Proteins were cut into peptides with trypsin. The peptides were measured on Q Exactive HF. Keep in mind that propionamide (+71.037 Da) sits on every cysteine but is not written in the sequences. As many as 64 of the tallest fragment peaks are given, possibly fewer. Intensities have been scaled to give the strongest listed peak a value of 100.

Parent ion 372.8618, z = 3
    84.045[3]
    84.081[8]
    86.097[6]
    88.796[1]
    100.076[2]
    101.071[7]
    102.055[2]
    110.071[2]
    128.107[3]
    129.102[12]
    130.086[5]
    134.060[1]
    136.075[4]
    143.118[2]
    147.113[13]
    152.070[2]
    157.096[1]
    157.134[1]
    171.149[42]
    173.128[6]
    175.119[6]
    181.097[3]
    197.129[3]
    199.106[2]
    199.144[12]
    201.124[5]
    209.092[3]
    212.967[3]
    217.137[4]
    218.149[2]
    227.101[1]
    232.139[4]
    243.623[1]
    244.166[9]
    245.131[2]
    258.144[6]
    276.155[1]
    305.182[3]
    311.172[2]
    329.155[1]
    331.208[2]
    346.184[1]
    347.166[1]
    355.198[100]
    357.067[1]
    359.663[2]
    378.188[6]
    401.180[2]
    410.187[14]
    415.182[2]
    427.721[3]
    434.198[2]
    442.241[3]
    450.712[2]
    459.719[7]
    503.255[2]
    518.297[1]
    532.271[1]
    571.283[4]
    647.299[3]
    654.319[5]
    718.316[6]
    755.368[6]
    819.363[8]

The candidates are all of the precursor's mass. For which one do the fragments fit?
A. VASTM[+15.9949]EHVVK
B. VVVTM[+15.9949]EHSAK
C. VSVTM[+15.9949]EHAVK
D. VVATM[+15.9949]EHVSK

Candidate B, VVVTM[+15.9949]EHSAK.

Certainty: 0.99
Explained peaks: y1 at 147.113, y2 at 218.149, y3 at 305.182, y4 at 442.241, y5 at 571.283, y6 at 718.316, y6^2 at 359.663, y7 at 819.363, y7^2 at 410.187, y8^2 at 459.719, b2 at 199.144, y1-18 at 129.102, y1-17 at 130.086, y2-17 at 201.124, y6-64 at 654.319, y7-64 at 755.368, y7-64^2 at 378.188, y7-18^2 at 401.180, y8-64^2 at 427.721, y8-18^2 at 450.712, a2 at 171.149, imm. E-18 at 84.045, imm. K-17 at 84.081, imm. E at 102.055, imm. H at 110.071